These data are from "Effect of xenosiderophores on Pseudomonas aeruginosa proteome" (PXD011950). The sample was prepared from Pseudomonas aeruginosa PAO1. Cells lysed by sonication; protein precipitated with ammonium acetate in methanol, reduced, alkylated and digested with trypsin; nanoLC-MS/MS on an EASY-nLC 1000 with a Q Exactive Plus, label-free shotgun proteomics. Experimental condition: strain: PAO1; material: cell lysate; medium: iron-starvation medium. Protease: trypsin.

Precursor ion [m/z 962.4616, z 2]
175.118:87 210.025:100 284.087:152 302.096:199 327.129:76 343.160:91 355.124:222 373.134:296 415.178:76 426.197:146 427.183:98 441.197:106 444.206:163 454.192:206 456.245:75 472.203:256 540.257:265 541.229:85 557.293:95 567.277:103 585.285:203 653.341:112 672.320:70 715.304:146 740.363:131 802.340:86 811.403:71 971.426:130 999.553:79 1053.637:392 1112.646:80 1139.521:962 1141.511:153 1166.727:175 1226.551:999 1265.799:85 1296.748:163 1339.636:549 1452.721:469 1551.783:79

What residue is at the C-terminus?
K = lysine.

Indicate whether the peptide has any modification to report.
Yes. Mods: carbamidomethylation on C11.

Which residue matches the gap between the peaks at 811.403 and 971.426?
The step is 160.023; cysteine (C) with carbamidomethylation has residue mass 160.031 and matches it.

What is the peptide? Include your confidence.
EGDAVLLSPAC[Carbamidomethyl]ASLDMFK, 99%

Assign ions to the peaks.
284.087 is b3-H2O, 302.096 is b3, 343.160 is internal GDAV, 355.124 is b4-H2O, 373.134 is b4, 444.206 is a5, 454.192 is b5-H2O, 472.203 is b5, 557.293 is a6, 567.277 is b6-H2O, 585.285 is b6, 740.363 is y6, 811.403 is y7, 971.426 is y8, 1139.521 is y10, 1226.551 is y11, 1339.636 is y12, 1452.721 is y13, 1551.783 is y14

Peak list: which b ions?
b3, b4, b5 and b6.

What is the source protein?
UDP-N-acetylmuramoylalanine--D-glutamate ligase (murD, Q9HVZ9), residues 414 to 431.

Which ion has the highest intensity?
That peak, m/z 1226.551, is y11: the last 11 residues (SPACASLDMFK), charge 1+.